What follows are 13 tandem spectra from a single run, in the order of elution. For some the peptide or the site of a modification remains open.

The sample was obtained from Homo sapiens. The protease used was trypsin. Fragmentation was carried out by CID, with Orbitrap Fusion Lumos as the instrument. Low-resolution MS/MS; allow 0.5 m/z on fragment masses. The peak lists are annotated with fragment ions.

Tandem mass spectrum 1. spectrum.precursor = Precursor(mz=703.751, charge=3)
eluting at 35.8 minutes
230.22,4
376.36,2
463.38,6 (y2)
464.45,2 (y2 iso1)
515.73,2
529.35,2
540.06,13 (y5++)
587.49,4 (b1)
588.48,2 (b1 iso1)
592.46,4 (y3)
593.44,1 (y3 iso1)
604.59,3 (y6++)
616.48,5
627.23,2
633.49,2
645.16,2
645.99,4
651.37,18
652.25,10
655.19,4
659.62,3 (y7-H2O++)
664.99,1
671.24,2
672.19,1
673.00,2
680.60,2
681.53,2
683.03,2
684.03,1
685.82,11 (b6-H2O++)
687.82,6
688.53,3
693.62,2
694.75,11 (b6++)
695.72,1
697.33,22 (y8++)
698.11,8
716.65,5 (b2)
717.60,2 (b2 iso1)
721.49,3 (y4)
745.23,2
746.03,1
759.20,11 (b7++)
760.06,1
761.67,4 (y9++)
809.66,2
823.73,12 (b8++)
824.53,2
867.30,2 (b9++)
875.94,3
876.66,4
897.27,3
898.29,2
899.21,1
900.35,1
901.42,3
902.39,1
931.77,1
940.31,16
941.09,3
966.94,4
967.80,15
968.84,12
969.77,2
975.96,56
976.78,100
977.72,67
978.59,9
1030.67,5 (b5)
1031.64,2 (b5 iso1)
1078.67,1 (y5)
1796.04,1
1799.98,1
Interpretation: [+229.1629]-K[+229.1629]EGQEK[+229.1629]EESK[+229.1629] picked at isotope +1, very high, 99%

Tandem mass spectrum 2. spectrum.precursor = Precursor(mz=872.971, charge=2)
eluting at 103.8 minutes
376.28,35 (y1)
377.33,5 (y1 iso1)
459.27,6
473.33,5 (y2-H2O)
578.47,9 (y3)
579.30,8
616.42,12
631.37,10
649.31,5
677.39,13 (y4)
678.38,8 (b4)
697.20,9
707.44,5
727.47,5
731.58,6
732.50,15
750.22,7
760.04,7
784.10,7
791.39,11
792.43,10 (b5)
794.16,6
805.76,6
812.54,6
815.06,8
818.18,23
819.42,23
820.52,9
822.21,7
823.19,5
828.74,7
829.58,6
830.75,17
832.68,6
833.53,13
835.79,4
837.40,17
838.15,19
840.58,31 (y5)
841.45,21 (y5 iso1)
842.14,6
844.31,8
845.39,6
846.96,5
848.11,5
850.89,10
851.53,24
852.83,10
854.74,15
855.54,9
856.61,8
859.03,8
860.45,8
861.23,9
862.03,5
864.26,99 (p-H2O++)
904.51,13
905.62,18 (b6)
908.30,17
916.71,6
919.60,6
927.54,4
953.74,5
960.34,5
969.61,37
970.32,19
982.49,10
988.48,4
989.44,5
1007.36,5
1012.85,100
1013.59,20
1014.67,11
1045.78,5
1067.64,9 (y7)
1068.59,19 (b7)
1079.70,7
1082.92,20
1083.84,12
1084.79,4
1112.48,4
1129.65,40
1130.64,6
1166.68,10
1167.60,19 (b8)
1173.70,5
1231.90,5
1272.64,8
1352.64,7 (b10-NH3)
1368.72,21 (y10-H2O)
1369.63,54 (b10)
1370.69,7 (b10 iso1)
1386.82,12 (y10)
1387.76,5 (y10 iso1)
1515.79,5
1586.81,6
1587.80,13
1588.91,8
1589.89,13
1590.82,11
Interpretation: [+229.1629]-EN[+0.9840]GFNIYVSDK[+229.1629], low, 60% / [+229.1629]-ENGFNIYVSDK[+229.1629] picked at isotope +1, very low, 30%
A deamidated peptide is hard to tell from a heavier isotope of the unmodified one.

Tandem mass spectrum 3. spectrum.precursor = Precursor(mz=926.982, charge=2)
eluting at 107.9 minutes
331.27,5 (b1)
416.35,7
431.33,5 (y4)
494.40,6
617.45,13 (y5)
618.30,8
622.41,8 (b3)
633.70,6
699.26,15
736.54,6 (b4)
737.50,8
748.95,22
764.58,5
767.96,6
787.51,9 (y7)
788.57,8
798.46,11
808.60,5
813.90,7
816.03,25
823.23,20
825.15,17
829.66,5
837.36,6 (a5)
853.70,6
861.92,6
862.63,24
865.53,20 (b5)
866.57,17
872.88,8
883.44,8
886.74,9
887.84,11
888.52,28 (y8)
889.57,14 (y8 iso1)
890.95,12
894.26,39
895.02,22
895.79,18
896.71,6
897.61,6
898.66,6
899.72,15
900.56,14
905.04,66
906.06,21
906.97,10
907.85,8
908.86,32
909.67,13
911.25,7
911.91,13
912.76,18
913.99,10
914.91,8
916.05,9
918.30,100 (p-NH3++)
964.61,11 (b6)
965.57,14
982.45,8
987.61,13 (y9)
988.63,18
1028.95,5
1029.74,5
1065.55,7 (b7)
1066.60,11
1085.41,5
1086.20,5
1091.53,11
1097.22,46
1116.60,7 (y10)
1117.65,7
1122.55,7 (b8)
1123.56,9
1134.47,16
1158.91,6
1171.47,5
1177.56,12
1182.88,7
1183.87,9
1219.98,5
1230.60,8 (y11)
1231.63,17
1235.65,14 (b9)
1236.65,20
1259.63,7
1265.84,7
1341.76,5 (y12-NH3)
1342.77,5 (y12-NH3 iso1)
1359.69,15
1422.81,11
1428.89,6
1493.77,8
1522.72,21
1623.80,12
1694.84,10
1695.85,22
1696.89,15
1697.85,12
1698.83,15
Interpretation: [+229.1629]-TYQNEVTGLWAQGR picked at isotope +1, low, 55% / [+229.1629]-TYQN[+0.9840]EVTGLWAQGR, low, 45%
A deamidated peptide is hard to tell from a heavier isotope of the unmodified one.

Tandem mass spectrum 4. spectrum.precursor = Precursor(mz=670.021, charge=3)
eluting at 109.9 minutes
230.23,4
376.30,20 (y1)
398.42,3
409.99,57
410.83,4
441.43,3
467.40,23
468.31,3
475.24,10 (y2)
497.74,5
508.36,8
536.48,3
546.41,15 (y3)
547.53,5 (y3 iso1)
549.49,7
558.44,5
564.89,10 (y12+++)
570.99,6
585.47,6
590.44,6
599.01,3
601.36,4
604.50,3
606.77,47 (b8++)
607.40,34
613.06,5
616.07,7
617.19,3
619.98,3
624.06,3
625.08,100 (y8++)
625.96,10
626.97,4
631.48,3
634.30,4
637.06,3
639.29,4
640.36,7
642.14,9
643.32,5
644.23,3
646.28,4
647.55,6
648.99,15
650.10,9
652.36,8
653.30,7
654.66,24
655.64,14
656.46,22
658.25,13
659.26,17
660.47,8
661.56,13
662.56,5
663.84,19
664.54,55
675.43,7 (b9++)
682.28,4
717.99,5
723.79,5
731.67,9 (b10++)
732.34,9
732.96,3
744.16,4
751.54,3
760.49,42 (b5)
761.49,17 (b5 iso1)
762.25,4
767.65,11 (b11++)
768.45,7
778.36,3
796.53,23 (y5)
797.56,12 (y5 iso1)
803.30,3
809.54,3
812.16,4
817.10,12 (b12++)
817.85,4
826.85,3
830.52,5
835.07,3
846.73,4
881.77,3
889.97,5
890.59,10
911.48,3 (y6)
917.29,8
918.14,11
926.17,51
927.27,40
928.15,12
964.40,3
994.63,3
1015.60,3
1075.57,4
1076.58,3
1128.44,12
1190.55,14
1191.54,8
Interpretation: [+229.1629]-SLTNDWEDHLAVK[+229.1629], carrying a sodium ion in place of a proton (+21.982 Da) at an undetermined site, high, 90%

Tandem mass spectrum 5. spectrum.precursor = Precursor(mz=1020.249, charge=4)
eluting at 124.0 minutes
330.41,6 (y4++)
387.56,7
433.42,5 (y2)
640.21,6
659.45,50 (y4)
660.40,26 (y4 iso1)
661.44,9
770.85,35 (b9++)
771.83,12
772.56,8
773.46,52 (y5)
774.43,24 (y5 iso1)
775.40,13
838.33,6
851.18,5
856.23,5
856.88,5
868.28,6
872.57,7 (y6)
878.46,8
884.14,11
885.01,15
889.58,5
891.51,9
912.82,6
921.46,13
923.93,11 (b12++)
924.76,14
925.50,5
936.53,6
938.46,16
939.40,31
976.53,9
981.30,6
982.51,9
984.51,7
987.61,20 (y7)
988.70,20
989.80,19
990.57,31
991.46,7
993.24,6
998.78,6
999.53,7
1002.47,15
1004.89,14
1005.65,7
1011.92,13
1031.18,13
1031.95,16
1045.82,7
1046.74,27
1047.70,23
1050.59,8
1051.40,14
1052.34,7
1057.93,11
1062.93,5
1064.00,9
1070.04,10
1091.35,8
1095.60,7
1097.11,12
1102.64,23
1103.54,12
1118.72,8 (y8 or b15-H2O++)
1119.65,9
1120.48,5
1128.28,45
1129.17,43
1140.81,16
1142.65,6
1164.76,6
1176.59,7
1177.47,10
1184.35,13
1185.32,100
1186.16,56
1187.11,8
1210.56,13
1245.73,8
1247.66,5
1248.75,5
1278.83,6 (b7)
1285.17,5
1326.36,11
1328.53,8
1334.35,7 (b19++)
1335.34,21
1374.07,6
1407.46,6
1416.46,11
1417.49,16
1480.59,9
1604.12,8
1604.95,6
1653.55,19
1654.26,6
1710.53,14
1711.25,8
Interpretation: [+229.1629]-DEATC[+57.0215]K[+229.1629]DTC[+57.0215]PPLMLYNPTTYQMDVNPEGK[+229.1629] picked at isotope +2, high, 85% / [+229.1629]-DEATC[+57.0215]K[+229.1629]DTC[+57.0215]PPLMLYN[+0.9840]PTTYQMDVNPEGK[+229.1629] picked at isotope +1, very low, 5%
A deamidated peptide is hard to tell from a heavier isotope of the unmodified one.

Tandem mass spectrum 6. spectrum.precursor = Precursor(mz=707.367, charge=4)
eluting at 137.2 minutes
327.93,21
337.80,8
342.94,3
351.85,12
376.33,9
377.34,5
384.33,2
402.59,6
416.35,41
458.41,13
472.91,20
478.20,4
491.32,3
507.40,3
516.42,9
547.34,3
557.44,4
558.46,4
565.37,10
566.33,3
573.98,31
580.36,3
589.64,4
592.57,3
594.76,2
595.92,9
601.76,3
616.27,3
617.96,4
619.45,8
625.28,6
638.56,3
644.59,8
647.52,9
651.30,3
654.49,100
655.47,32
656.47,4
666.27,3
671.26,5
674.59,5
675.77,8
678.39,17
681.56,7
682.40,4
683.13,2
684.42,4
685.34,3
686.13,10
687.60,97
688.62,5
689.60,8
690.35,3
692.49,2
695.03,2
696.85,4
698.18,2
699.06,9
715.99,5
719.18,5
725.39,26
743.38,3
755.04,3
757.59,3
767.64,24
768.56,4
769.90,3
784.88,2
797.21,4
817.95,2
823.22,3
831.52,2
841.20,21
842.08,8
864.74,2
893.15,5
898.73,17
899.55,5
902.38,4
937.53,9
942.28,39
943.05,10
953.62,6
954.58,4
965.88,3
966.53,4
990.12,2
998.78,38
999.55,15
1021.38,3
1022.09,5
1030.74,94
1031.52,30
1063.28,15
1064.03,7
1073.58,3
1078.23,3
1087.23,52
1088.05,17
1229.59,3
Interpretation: no confident match

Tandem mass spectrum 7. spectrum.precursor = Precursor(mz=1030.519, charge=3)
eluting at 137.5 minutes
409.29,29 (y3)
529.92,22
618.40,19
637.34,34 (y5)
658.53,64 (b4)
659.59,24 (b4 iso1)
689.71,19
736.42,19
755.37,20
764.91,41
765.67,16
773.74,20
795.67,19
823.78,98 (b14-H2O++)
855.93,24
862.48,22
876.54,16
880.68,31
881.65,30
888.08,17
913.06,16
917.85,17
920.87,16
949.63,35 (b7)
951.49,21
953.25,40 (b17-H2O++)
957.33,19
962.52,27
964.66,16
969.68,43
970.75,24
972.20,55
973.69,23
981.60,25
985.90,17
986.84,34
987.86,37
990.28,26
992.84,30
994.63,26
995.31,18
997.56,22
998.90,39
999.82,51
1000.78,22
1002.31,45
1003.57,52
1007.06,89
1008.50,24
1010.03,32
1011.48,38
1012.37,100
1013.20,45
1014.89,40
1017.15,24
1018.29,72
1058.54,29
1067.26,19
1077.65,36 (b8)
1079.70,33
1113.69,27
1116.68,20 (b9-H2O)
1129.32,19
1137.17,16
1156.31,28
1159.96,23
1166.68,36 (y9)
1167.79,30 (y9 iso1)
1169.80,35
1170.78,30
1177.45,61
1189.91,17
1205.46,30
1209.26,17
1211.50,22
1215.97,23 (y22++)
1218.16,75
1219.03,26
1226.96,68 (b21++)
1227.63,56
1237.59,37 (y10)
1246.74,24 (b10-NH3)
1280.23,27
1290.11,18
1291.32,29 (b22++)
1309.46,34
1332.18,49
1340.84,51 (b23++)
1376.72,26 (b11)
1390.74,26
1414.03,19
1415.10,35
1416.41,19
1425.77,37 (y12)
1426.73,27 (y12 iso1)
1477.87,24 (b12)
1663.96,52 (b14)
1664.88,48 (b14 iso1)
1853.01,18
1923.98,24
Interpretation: [+229.1629]-LISDAGYQGEITSVSTAC[+57.0215]QQLEVFSR picked at isotope +1, high, 90%

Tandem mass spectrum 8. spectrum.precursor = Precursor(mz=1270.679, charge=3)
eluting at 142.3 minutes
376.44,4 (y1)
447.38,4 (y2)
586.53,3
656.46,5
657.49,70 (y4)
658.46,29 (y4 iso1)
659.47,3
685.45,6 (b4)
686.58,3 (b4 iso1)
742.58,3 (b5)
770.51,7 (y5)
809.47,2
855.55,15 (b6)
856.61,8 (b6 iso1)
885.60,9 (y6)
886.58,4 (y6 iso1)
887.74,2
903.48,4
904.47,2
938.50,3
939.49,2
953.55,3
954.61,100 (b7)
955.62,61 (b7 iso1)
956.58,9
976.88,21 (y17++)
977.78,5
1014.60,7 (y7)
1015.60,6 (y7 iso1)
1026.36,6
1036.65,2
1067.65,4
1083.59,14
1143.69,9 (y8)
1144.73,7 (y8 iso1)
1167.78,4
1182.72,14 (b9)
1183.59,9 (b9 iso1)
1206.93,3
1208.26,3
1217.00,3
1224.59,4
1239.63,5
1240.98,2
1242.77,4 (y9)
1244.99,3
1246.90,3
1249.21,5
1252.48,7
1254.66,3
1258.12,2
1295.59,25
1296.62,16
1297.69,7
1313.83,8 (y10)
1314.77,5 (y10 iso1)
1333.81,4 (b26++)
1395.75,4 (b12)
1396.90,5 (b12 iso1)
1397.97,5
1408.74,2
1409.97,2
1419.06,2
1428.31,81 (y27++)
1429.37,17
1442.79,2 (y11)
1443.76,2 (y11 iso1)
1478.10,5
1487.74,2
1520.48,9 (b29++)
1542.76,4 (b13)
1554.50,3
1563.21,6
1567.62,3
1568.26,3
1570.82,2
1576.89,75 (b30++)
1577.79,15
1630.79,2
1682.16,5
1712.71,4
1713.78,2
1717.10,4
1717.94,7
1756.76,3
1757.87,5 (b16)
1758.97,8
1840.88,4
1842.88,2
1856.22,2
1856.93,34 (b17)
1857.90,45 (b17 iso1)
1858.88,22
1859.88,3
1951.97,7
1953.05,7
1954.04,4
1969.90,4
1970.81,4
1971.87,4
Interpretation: [+229.1629]-IQDVGLVPMGGVM[+15.9949]SGAVPAAAAQ[+0.9840]EAVEEDIPIAK[+229.1629] picked at isotope +1, moderate, 80% / [+229.1629]-IQDVGLVPMGGVM[+15.9949]SGAVPAAAAQEAVEEDIPIAK[+229.1629] picked at isotope +2, very low, 10%
A deamidated peptide is hard to tell from a heavier isotope of the unmodified one.

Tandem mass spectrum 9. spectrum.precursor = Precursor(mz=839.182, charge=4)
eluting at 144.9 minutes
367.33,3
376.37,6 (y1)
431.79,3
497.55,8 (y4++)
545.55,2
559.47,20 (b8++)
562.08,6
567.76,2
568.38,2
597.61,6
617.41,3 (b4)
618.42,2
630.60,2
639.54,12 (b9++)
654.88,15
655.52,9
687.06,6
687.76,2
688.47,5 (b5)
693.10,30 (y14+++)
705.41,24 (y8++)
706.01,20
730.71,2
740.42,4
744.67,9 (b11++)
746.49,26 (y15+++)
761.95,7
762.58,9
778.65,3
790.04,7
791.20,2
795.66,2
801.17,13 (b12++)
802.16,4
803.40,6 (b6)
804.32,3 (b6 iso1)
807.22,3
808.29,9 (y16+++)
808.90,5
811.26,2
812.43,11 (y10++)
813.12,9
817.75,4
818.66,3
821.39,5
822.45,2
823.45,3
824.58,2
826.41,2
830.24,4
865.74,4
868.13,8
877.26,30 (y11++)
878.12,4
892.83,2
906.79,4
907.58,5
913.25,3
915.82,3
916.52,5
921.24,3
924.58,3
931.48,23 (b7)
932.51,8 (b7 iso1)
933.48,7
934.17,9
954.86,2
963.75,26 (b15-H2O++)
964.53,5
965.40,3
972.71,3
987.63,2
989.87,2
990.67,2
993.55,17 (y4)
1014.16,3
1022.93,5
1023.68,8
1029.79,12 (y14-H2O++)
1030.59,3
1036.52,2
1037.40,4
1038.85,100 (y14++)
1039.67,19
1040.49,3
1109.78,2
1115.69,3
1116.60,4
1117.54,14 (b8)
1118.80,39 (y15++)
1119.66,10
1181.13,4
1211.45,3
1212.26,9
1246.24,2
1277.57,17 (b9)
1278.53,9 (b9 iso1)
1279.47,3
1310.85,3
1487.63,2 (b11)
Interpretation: [+229.1629]-NTGDADQWC[+57.0215]PLLETLTDAEMEK[+229.1629]K[+229.1629] picked at isotope +1, very high, 99%

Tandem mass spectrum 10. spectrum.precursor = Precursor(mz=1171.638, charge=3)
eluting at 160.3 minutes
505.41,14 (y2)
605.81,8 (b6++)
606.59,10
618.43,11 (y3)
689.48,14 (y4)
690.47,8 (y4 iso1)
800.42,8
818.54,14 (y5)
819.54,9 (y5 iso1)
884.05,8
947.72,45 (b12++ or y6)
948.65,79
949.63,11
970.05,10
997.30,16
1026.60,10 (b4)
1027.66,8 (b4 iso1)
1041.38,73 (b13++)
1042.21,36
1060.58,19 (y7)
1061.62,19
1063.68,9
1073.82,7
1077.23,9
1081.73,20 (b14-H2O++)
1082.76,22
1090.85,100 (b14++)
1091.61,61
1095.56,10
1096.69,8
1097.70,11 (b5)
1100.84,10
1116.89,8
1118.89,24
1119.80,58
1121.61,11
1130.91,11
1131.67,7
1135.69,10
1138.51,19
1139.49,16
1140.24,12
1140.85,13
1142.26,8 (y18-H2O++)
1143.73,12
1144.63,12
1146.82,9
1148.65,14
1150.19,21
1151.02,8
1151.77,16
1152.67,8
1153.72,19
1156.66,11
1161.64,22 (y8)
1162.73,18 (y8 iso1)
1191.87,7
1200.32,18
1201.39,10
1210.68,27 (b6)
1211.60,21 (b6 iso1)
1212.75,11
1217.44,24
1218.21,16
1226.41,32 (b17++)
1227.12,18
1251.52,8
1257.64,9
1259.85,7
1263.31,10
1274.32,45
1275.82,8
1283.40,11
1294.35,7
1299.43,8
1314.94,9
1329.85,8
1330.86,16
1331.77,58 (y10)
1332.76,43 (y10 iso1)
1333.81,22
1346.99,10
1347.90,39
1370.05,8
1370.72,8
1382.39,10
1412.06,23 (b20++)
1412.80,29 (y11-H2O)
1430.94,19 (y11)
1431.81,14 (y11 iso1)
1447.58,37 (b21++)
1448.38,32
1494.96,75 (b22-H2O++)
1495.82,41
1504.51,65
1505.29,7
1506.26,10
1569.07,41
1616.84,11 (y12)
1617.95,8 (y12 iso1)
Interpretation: [+229.1629]-YK[+229.1629]EFAIPEEEAEWVGLTLEEAIEK[+229.1629] picked at isotope +2, very high, 99%

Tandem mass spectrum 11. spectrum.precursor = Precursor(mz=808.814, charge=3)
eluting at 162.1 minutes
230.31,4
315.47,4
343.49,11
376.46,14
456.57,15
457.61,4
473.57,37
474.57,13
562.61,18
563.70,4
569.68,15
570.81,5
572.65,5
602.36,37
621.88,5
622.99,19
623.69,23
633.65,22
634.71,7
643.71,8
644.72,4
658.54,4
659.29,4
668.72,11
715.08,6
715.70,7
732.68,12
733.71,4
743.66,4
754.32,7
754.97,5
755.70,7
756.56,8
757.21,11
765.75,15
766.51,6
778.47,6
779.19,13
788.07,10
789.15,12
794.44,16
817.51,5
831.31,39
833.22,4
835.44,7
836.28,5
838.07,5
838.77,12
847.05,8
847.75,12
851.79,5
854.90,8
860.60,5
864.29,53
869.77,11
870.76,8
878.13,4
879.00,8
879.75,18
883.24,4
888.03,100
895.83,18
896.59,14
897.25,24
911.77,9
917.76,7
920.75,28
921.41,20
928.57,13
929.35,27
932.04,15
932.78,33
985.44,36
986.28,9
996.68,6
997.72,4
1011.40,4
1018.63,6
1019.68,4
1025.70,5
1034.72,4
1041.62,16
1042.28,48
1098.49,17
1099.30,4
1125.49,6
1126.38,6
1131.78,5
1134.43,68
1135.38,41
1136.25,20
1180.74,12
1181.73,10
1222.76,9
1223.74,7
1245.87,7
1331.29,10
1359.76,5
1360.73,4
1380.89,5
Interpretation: no peptide assigned

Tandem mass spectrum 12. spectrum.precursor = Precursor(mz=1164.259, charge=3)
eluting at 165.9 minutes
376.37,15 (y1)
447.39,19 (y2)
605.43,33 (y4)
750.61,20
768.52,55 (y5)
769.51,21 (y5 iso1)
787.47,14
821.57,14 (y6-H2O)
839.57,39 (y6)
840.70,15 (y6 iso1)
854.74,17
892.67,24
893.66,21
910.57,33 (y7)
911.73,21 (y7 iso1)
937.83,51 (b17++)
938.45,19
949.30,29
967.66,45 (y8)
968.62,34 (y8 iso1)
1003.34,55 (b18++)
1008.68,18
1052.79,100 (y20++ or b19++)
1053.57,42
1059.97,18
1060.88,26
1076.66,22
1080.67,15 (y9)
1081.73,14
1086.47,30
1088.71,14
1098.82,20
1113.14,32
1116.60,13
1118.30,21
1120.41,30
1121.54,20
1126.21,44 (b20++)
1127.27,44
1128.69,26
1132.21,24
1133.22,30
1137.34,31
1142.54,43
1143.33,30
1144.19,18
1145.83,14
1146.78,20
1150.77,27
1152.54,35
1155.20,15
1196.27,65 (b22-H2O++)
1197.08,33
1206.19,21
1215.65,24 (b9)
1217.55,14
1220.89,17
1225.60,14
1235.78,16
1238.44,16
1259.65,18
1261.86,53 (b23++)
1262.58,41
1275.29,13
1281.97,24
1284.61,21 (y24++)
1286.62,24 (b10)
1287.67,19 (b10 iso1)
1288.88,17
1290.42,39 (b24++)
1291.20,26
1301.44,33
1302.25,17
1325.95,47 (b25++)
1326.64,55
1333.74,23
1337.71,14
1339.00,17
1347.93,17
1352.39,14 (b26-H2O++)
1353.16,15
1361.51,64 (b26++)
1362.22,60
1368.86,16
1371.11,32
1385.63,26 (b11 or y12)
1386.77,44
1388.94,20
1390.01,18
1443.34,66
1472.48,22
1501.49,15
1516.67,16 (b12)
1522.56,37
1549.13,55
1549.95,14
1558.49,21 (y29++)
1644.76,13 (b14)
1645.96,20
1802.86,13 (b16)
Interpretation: [+229.1629]-SGPEYASFFAVMGASAAMVFSALGAAYGTAK[+229.1629] picked at isotope +2, very high, 99%

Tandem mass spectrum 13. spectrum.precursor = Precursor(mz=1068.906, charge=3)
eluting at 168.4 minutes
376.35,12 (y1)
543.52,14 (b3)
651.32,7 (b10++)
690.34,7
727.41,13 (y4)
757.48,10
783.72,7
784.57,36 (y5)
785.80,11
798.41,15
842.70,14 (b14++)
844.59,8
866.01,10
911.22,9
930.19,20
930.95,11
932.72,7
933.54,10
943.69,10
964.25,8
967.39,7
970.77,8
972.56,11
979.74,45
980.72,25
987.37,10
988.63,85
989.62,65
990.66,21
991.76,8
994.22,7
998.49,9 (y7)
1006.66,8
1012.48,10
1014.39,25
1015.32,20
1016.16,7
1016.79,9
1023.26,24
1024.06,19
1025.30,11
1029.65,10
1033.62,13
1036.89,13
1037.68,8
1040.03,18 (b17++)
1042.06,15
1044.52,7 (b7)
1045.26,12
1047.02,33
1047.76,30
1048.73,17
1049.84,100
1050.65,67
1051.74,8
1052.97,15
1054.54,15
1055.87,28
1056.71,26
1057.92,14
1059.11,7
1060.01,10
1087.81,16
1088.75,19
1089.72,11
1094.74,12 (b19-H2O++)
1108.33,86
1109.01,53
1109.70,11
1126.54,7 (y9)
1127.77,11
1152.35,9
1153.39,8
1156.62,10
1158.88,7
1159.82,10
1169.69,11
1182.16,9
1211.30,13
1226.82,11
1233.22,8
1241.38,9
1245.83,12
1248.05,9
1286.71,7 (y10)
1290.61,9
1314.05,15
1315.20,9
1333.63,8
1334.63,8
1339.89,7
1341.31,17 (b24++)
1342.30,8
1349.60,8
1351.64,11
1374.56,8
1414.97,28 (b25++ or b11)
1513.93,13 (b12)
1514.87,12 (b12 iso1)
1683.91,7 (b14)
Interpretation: [+229.1629]-ISIPMC[+57.0215]LSLGLVGLSFC[+57.0215]GADVGGFFK[+229.1629] picked at isotope +1, very high, 99%